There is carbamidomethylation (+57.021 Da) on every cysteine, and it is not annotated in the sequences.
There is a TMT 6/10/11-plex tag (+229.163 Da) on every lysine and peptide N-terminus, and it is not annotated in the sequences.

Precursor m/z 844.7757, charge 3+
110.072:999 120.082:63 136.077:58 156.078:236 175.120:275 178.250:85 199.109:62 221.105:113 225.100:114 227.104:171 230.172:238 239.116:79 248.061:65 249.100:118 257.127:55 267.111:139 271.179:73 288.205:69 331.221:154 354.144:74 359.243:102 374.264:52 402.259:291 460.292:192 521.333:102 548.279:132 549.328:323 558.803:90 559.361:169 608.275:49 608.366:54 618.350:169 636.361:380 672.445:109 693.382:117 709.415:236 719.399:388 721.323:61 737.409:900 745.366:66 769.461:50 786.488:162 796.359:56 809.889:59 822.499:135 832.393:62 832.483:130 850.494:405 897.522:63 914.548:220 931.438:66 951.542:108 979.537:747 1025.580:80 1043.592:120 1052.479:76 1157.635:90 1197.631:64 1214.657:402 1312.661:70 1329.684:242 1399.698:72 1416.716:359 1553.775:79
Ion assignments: 175.120: y1 +R, 288.205: y2 +L, 359.243: y3 +A, 460.292: y4 +T, 559.361: y5 +V, 672.445: y6 +L, 786.488: y7 +N, 914.548: y8 +Q, 1043.592: y9 +E, 1157.635: y10 +N, 1214.657: y11 +G, 1329.684: y12 +D, 1416.716: y13 +S, 1553.775: y14 +H, 331.221: b1 +T, 402.259: b2 +A, 549.328: b3 +F, 636.361: b4 +S, 737.409: b5 +T, 850.494: b6 +I, 979.537: b7 +E, 558.803: b8^2+ +H, 745.366: b12^2+, 809.889: b13^2+ +E, 271.179: y2-NH3, 769.461: y7-NH3, 897.522: y8-NH3, 1025.580: y9-H2O, 1197.631: y11-NH3, 1312.661: y12-NH3, 1399.698: y13-NH3, 618.350: b4-H2O, 719.399: b5-H2O, 832.483: b6-H2O, 374.264: a2, 521.333: a3, 608.366: a4, 709.415: a5, 822.499: a6, 951.542: a7, 225.100: int. HS, 239.116: int. EH-CO, 249.100: int. EH-H2O, 267.111: int. EH, 354.144: int. EHS, 110.072: H immonium, 120.082: F immonium, 230.172: intact tag
Peptide call: TAFSTIEHSDGNEQNLVTALR, 99%
Modifications: only the fixed ones; Formula: C105[13C]4H175N30[15N]O38; Theoretical neutral mass: 2531.2819 Da; Bond coverage: 20 of 20; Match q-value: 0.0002

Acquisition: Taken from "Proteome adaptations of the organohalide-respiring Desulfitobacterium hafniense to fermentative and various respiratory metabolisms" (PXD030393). The sample was obtained from Desulfitobacterium hafniense DCB-2. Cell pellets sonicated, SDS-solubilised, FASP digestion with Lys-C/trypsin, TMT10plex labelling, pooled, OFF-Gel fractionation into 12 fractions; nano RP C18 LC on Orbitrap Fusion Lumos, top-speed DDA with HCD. Sample details: strain: DCB-2; material: cells; extract: OFF-Gel peptide fraction; fraction: 02. Proteolysis: trypsin. Instrument: Orbitrap Fusion Lumos; fragmentation: HCD.